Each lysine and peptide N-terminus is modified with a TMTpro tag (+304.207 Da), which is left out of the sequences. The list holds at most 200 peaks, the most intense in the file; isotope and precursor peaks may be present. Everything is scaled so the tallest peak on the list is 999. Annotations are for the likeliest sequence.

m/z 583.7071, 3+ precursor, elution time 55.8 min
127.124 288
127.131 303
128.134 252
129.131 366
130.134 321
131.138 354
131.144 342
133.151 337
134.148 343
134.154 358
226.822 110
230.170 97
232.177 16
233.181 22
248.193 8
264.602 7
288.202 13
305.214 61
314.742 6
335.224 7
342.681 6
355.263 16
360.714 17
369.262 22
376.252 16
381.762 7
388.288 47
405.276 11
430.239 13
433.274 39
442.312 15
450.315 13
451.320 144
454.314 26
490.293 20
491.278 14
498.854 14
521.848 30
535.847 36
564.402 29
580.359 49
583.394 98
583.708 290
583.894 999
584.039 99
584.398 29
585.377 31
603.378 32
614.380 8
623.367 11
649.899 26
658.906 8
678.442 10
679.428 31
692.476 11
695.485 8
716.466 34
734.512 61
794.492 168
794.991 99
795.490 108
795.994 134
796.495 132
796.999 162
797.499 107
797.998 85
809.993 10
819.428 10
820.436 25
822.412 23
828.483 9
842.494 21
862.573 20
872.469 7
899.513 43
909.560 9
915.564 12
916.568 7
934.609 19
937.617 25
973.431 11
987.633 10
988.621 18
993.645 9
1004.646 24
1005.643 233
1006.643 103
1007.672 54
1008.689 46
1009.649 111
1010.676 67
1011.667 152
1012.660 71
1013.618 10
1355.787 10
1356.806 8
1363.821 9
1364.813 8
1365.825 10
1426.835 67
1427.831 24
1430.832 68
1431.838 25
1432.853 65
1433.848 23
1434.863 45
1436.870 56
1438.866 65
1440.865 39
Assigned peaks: 451.32 [y1 +K], 580.36 [y2 +E], 679.43 [y3 +V], 842.49 [y4 +Y], 899.51 [y5 +G], 369.26 [b1 2+ +K], 454.31 [b3 2+ +LG], 535.85 [b4 2+ +Y], 585.38 [b5 2+ +V], 649.90 [b6 2+ +E], 583.71 [parent 3+], 305.21 [whole tag], 127.12 [tag reporter], 127.13 [tag reporter], 128.13 [tag reporter], 129.13 [tag reporter], 130.13 [tag reporter], 131.14 [tag reporter], 131.14 [tag reporter], 133.15 [tag reporter], 134.15 [tag reporter], 134.15 [tag reporter], 584.04 [parent 3+ isotope]
Peptide matches:
1. KLGYVEK (highly likely, 90%)
Modifications: only the fixed ones | Theoretical neutral mass: 1748.1018 Da | Share of listed intensity explained: 48% | Backbone bonds with an ion: 6 of 6 | Organism: Bdellovibrio bacteriovorus | Residues the ladder does not order: none

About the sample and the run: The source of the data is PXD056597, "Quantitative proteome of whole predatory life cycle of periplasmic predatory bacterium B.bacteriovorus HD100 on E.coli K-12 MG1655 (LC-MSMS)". Sample from Bdellovibrio bacteriovorus HD100. Conditions of this sample: strain: HD100 and K-12 MG1655; material: cell pellet; genotype: wild type; medium: Ca/HEPES buffer. Proteins were cut into peptides with trypsin. Instrument = Orbitrap Fusion Lumos.